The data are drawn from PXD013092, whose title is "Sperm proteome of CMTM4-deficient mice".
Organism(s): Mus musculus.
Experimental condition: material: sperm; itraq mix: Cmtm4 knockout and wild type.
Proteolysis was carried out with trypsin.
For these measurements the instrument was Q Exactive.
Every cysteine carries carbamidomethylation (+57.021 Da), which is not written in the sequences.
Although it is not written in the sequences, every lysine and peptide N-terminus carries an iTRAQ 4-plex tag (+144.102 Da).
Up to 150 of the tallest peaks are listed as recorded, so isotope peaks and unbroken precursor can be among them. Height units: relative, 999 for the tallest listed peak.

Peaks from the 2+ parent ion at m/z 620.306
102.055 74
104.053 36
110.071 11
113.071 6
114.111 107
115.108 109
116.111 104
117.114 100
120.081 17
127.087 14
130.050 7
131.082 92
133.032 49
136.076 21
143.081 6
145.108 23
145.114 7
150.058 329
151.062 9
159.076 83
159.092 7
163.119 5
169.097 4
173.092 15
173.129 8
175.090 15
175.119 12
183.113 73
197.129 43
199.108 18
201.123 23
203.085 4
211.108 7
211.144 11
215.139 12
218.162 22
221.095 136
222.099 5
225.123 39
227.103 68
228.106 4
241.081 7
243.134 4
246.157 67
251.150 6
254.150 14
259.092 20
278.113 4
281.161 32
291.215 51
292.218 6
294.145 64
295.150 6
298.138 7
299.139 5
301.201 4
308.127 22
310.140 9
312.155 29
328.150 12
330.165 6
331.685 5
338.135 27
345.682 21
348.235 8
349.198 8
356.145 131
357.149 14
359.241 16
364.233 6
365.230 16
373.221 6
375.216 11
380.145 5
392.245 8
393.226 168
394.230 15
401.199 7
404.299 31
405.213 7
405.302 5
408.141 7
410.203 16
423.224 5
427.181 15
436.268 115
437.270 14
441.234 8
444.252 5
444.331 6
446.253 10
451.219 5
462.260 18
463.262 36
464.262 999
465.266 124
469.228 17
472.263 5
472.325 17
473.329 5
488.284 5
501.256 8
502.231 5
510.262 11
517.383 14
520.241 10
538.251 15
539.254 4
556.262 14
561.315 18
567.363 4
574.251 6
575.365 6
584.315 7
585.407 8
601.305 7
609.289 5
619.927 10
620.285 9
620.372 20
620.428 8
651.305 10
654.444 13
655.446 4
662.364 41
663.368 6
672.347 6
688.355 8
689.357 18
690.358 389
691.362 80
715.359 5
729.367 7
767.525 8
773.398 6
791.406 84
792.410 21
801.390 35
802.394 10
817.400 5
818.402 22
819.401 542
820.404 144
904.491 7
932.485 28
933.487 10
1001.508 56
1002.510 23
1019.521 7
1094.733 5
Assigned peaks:
mz,ion
150.058,y1 +M
221.095,y2 +A
308.127,y3 +S
246.157,b1 +T
393.226,b2 +F
464.262,b3 +A
561.315,b4 +P
690.358,b5 +E
819.401,b6 +E
932.485,b7 +I
1019.521,b8 +S
203.085,y2-H2O
375.216,b2-H2O
446.253,b3-H2O
672.347,b5-H2O
801.390,b6-H2O
1001.508,b8-H2O
218.162,a1
365.230,a2
436.268,a3
662.364,a5
791.406,a6
904.491,a7
131.082,internal-SA-CO
159.076,internal-SA
169.097,internal-AP
173.129,internal-IS-CO
183.113,internal-IS-H2O
199.108,internal-PE-CO
201.123,internal-IS
215.139,internal-EI-CO
225.123,internal-EI-H2O
227.103,internal-PE
241.081,internal-EE-H2O
243.134,internal-EI
259.092,internal-EE
298.138,internal-APE
312.155,internal-EIS-H2O
330.165,internal-EIS
338.135,internal-PEE-H2O
356.145,internal-PEE
427.181,internal-APEE
469.228,internal-PEEI
556.262,internal-PEEIS
102.055,imm. E
104.053,imm. M
120.081,imm. F
145.108,intact tag
114.111,reporter ion
115.108,reporter ion
116.111,reporter ion
117.114,reporter ion
151.062,y1 isotope
222.099,y2 isotope
228.106,internal-PE isotope
357.149,internal-PEE isotope
394.230,b2 isotope
437.270,a3 isotope
465.266,b3 isotope
663.368,a5 isotope
691.362,b5 isotope
792.410,a6 isotope
802.394,b6-H2O isotope
820.404,b6 isotope
933.487,b7 isotope
1002.510,b8-H2O isotope
Shortlist:
* TFAPEEISAM - high
Monoisotopic mass: 1238.5975 Da
Explained intensity: 83%
Bond coverage: 9 of 9
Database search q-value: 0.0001
From protein: Endoplasmic reticulum chaperone BiP (Hspa5, P20029)
Residues whose order the peaks leave open: none